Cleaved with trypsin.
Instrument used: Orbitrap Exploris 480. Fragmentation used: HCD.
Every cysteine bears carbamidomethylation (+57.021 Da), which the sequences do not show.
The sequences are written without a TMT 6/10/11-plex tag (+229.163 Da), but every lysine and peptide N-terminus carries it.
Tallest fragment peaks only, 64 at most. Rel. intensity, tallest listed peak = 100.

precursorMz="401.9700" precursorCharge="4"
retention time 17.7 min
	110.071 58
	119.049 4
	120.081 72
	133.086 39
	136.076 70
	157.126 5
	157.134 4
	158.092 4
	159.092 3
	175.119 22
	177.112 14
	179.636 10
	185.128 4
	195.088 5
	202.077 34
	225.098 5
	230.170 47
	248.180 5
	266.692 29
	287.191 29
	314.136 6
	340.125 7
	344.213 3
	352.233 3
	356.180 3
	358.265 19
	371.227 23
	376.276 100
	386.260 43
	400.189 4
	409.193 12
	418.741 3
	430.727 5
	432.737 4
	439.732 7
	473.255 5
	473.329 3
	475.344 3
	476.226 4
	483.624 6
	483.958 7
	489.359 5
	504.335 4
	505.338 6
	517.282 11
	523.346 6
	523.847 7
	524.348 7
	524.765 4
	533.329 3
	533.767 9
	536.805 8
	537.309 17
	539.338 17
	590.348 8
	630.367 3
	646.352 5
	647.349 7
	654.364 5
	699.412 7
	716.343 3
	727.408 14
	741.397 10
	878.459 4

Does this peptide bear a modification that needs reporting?
No reportable modification.

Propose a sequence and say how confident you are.
GVFGHHSDYK 99%

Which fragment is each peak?
376.276 -> y1 +K, 539.338 -> y2 +Y, 654.364 -> y3 +D, 741.397 -> y4 +S, 878.459 -> y5 +H, 439.732 -> y5²⁺, 287.191 -> b1 +G, 386.260 -> b2 +V, 533.329 -> b3 +F, 590.348 -> b4 +G, 727.408 -> b5 +H, 432.737 -> b6²⁺ +H, 533.767 -> b8²⁺ +SD, 356.180 -> b8³⁺, 430.727 -> y5-H2O²⁺, 524.765 -> b8-H2O²⁺, 358.265 -> a2, 505.338 -> a3, 699.412 -> a5, 195.088 -> int. GH, 225.098 -> int. HS, 340.125 -> int. HSD, 110.071 -> imm. H, 120.081 -> imm. F, 136.076 -> imm. Y, 230.170 -> intact tag

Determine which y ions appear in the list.
y1, y2, y3, y4 and y5.

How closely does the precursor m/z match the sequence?
Calculated m/z 401.9701 implies an error of -0.2 ppm.

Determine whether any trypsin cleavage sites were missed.
Missed cleavages: none.